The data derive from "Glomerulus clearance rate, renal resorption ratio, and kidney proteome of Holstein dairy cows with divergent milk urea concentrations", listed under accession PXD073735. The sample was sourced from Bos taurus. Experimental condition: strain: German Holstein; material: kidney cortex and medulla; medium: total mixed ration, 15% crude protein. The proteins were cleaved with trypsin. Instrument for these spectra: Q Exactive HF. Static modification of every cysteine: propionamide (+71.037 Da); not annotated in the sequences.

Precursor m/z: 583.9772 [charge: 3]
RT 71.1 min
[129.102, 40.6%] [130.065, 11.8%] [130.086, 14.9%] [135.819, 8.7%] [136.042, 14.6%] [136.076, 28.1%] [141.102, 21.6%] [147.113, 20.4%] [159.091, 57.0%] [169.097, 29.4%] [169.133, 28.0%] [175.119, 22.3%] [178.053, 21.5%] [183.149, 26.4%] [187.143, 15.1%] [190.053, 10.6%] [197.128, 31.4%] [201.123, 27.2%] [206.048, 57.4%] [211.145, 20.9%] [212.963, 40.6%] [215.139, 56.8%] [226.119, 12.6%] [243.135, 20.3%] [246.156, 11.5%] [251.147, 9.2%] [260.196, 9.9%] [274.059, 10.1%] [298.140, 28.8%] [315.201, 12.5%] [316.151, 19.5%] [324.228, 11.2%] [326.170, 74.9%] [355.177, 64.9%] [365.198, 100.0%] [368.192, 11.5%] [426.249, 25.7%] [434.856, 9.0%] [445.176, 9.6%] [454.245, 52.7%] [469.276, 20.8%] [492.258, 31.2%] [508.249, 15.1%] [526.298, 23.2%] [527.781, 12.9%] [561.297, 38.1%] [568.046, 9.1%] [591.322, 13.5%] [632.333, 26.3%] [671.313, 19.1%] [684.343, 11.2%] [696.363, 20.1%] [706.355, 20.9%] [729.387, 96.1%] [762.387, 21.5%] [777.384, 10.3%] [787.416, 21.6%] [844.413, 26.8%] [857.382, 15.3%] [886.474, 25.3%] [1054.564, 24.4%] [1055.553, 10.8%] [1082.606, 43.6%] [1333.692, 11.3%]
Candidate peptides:
* EIPAWVPLDPAAQNTK (90%)
Calculated monoisotopic mass: 1748.9097 Da | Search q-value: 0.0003 | Organism: Bos taurus | Stretches of unproven order: E1-I2, P3-V6, P7-L8, A12-T15
Assignments:
[129.102, 40.6%] [y1-H2O] [130.065, 11.8%] [n/a] [130.086, 14.9%] [y1-NH3] [135.819, 8.7%] [n/a] [136.042, 14.6%] [n/a] [136.076, 28.1%] [n/a] [141.102, 21.6%] [n/a] [147.113, 20.4%] [y1] [159.091, 57.0%] [immonium W] [169.097, 29.4%] [n/a] [169.133, 28.0%] [n/a] [175.119, 22.3%] [n/a] [178.053, 21.5%] [n/a] [183.149, 26.4%] [n/a] [187.143, 15.1%] [n/a] [190.053, 10.6%] [n/a] [197.128, 31.4%] [n/a] [201.123, 27.2%] [n/a] [206.048, 57.4%] [n/a] [211.145, 20.9%] [n/a] [212.963, 40.6%] [n/a] [215.139, 56.8%] [a2] [226.119, 12.6%] [n/a] [243.135, 20.3%] [b2] [246.156, 11.5%] [n/a] [251.147, 9.2%] [n/a] [260.196, 9.9%] [n/a] [274.059, 10.1%] [n/a] [298.140, 28.8%] [n/a] [315.201, 12.5%] [n/a] [316.151, 19.5%] [n/a] [324.228, 11.2%] [n/a] [326.170, 74.9%] [internal-PLD] [355.177, 64.9%] [internal-PAW] [365.198, 100.0%] [y7^2+] [368.192, 11.5%] [internal-PAAQ] [426.249, 25.7%] [n/a] [434.856, 9.0%] [n/a] [445.176, 9.6%] [n/a] [454.245, 52.7%] [internal-PAWV] [469.276, 20.8%] [n/a] [492.258, 31.2%] [n/a] [508.249, 15.1%] [n/a] [526.298, 23.2%] [n/a] [527.781, 12.9%] [y10^2+] [561.297, 38.1%] [y5] [568.046, 9.1%] [n/a] [591.322, 13.5%] [n/a] [632.333, 26.3%] [y6] [671.313, 19.1%] [n/a] [684.343, 11.2%] [n/a] [696.363, 20.1%] [b6] [706.355, 20.9%] [n/a] [729.387, 96.1%] [y7] [762.387, 21.5%] [n/a] [777.384, 10.3%] [n/a] [787.416, 21.6%] [n/a] [844.413, 26.8%] [y8] [857.382, 15.3%] [n/a] [886.474, 25.3%] [n/a] [1054.564, 24.4%] [y10] [1055.553, 10.8%] [n/a] [1082.606, 43.6%] [n/a] [1333.692, 11.3%] [n/a]